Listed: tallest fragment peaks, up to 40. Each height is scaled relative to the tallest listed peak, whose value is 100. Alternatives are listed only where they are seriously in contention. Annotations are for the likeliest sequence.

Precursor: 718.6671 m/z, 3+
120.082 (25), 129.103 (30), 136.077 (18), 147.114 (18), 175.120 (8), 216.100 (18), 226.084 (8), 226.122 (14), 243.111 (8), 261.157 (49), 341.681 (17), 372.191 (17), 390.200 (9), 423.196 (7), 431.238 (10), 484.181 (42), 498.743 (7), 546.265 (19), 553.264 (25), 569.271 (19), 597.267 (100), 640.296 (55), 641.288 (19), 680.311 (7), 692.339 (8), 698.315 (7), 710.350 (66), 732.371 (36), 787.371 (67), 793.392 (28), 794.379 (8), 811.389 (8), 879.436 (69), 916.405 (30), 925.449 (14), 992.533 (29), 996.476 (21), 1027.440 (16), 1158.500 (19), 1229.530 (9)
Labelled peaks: 597.267: b6, 787.371: y6, 710.350: b7, 640.296: y5, 261.157: y2, 484.181: b5, 916.405: y7, 129.103: y1-H2O, 793.392: b8-H2O, 120.082: imm. F, 553.264: y4, 996.476: b10, 569.271: a6, 1158.500: y9, 136.077: imm. Y, 216.100: TN internal, 147.114: y1, 372.191: y3-H2O, 1027.440: y8-NH3, 925.449: b9, 390.200: y3, 1229.530: y10, 811.389: b8, 692.339: b7-H2O, 243.111: NQ internal, 498.743: b10^2
Proposed peptide: SSHGDIITNANQEFSYENK
Posterior probability: 99%
Mods: none | Chemical formula: C91H136N26O35 | Calculated monoisotopic mass: 2152.9661 Da | Precursor error: +6.2 ppm | Share of listed intensity explained: 74% | Cleavages seen: 13 of 18 | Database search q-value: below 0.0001 | Observed mass: 2152.979 Da | Order not fixed by the main ion series: S1-D5, N11-Q12

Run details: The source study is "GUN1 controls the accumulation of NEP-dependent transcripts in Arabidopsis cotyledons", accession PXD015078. Sample: Arabidopsis thaliana. Experimental condition: strain: Col-0; genotype: wild type; material: seedlings (cotyledons); treatment: lincomycin; time: 6 days after sowing; extract: soluble protein fraction. Cleavage enzyme: trypsin. Instrument used: Q Exactive.